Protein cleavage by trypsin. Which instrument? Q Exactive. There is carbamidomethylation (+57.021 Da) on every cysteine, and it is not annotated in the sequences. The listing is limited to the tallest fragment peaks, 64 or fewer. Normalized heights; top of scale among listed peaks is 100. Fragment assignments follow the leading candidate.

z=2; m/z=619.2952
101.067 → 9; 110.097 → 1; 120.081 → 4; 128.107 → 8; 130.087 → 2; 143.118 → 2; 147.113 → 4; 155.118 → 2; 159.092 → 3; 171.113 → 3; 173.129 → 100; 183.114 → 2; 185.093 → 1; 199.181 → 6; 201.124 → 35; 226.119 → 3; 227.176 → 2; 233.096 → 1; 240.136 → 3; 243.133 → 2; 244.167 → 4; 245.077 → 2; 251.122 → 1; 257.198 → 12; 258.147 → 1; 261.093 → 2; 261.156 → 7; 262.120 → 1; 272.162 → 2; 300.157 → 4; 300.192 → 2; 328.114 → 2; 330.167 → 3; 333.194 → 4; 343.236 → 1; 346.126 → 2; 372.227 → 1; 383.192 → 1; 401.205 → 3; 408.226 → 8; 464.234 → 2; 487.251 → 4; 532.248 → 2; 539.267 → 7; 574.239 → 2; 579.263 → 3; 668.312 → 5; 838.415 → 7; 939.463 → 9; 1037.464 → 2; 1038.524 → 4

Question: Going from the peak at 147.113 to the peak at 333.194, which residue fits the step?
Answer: It works out to 186.081, which fits tryptophan (W) (residue mass 186.079).

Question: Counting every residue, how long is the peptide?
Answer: It contains 10 residues.

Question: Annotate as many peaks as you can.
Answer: 147.113 y1, 333.194 y2, 464.234 y3, 579.263 y4, 1037.464 y8, 201.124 b2, 130.087 y1-NH3, 183.114 b2-H2O, 173.129 a2, 245.077 int DE, 328.114 int DET-H2O, 330.167 int TID, 346.126 int DET, 159.092 Imm-W

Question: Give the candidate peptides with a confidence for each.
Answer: TVDETIDMWK
How sure: very strong
Probable co-eluting peptide: TVVTGIEMFNK, 2+, precursor 619.83. Ions: 261.156 y2, 300.192 b3, 408.226 y3, 539.267 y4, 668.312 y5, 838.415 y7, 939.463 y8